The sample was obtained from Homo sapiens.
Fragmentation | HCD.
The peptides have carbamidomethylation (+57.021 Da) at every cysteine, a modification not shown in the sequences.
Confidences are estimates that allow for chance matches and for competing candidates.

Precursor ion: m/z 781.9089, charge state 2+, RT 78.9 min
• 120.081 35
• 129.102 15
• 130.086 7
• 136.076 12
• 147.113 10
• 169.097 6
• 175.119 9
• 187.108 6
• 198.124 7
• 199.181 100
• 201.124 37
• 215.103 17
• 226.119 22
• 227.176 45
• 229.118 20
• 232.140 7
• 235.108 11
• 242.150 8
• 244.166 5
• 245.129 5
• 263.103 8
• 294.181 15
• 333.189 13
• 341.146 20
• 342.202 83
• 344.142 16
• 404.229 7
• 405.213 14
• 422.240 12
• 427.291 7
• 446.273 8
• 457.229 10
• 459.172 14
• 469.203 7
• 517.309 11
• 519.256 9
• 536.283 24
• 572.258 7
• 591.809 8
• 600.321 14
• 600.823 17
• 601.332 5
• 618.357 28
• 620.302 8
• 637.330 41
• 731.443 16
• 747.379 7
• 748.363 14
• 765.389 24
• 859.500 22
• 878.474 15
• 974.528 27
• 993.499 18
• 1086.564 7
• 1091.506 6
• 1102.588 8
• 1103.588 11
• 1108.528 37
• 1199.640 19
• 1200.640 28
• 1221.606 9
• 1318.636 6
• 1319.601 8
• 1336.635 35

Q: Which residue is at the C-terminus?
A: Lysine, written K.

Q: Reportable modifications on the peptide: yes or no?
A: Negative.

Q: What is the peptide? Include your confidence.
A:
  LLDIDDLQTNQFK, probability 99%

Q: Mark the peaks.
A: a2 at 199.181 | b3 at 342.202 | b2 at 227.176 | y5 at 637.330 | int. LD-28 at 201.124 | y9 at 1108.528 | y11 at 1336.635 | immonium F at 120.081 | y6 at 765.389 | y4 at 536.283 | int. LD at 229.118 | y8 at 993.499 | int. DID at 344.142 | y7 at 878.474 | y1-18 at 129.102 | y2 at 294.181 | y3-17 at 405.213 | int. DIDD at 459.172 | y6-17 at 748.363 | y3 at 422.240 | y1 at 147.113 | int. LDID at 457.229 | y10 at 1221.606 | y4-17 at 519.256 | int. LQ at 242.150 | y11-17 at 1319.601 | y5-17 at 620.302 | y3-18 at 404.229 | y6-18 at 747.379 | y1-17 at 130.086 | y9-17 at 1091.506 | y11-18 at 1318.636

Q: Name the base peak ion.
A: The ion a2 gives the peak at m/z 199.181; it corresponds to the first 2 residues (LL), charge 1+, minus CO.

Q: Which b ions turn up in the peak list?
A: b2 and b3.